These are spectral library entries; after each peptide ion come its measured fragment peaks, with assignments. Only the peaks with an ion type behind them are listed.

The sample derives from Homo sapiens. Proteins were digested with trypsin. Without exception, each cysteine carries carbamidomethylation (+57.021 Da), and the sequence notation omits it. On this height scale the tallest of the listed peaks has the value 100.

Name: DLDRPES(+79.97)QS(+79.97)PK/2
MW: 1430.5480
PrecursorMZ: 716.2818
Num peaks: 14
244.165 4 y2+
313.186 4 y3-H3PO4+
539.222 3 y4+
579.294 5 b5-H2O+
658.777 4 y10++
659.279 4 y10++ 13C
667.295 100 precursor-H3PO4++
706.215 5 y5+
707.283 3 precursor-H2O++
707.766 4 precursor-NH3++
708.339 4 b6-H2O+
726.353 5 b6+
795.367 3 b7-H3PO4+
1090.426 8 b9-H3PO4+
Confidence: 0.99

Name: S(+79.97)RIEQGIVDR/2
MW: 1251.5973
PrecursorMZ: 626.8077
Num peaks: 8
543.310 2 y9++
577.818 100 precursor-H3PO4++
617.799 1 precursor-H2O++
653.335 1 b6-H3PO4+
687.378 2 y6+
816.428 1 y7+
929.498 1 y8+
980.529 1 b9-H3PO4+
Confidence: 0.99

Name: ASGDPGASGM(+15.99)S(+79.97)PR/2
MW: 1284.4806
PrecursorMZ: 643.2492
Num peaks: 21
260.088 12 internal-SGD
272.169 7 y2+
331.124 38 b4+
428.175 8 b5+
429.199 11 y9-H3PO4++
478.187 100 y9++
535.713 6 y10++
556.235 10 b7+
564.218 5 y11++
586.208 15 y4+
594.262 12 precursor-H3PO4++
598.729 7 y12-H2O++
611.252 6 precursor-CH4SO++
632.289 8 y6-H3PO4+
634.240 19 precursor-H2O++
666.261 6 y6-CH4SO+
730.260 44 y6+
801.303 8 y7+
857.399 15 y9-H3PO4+
858.317 22 y8+
955.375 66 y9+
Confidence: 0.95